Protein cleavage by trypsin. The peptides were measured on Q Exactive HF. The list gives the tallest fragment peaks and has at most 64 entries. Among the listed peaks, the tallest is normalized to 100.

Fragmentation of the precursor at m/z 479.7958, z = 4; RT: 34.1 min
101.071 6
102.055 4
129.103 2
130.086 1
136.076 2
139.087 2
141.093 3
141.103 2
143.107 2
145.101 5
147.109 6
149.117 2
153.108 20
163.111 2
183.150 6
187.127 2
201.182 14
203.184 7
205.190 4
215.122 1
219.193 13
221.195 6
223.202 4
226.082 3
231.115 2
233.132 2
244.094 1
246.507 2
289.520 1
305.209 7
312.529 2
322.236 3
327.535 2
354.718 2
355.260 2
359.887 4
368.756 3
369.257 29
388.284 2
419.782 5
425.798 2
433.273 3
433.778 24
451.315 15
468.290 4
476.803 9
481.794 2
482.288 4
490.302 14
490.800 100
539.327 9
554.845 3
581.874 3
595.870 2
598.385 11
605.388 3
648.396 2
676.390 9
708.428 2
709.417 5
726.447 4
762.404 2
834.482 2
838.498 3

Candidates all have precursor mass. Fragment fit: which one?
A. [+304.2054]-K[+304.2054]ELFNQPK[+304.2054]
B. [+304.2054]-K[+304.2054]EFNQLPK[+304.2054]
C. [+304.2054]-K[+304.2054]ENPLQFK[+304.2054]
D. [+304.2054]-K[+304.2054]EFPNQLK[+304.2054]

C
Matched b and y fragment ions: 3 for A, 3 for B, 8 for C and 3 for D.

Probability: 99%
Fragment matches: y1 (451.32), y2 (598.39), y3 (726.45), b1^2 (369.26), b2^2 (433.78), b3^2 (490.80), b4^2 (539.33), b5^2 (595.87), y3-H2O (708.43), y3-NH3 (709.42), b3-H2O^2 (481.79), b3-NH3^2 (482.29), int(EN-H2O) (226.08), int(EN) (244.09), Q immonium (101.07), E immonium (102.06), tag ion (305.21)